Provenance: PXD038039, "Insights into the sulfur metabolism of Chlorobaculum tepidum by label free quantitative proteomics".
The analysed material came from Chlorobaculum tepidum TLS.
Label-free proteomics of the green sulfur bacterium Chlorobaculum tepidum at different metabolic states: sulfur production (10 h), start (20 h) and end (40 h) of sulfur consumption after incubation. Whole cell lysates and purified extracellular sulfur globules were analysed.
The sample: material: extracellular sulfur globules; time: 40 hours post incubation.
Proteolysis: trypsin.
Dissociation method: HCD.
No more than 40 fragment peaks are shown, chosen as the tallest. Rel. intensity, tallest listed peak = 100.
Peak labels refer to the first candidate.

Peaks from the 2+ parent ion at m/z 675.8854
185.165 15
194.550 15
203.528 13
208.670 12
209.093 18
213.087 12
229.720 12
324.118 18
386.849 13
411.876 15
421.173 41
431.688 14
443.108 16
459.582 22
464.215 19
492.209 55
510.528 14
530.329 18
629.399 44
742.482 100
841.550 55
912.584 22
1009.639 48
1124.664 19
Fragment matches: b2-18 at 209.093, int. PD at 213.087, b3-18 at 324.118, b4-18 at 421.173, b5-18 at 492.209, y4 at 530.329, y5 at 629.399, y6 at 742.482, y7 at 841.550, y8 at 912.584, y9 at 1009.639, y10 at 1124.664
Sequence: EPDPAVIVELLR
Certainty: confident, 99%
Runners-up: none
PTMs: none
Calculated monoisotopic mass: 1349.7555 Da
Intensity explained: 71%
Backbone bonds with an ion: 7 of 11
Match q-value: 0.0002
Neutral mass: 1349.756 Da
Residues whose order the peaks leave open: E1-P2, E9-R12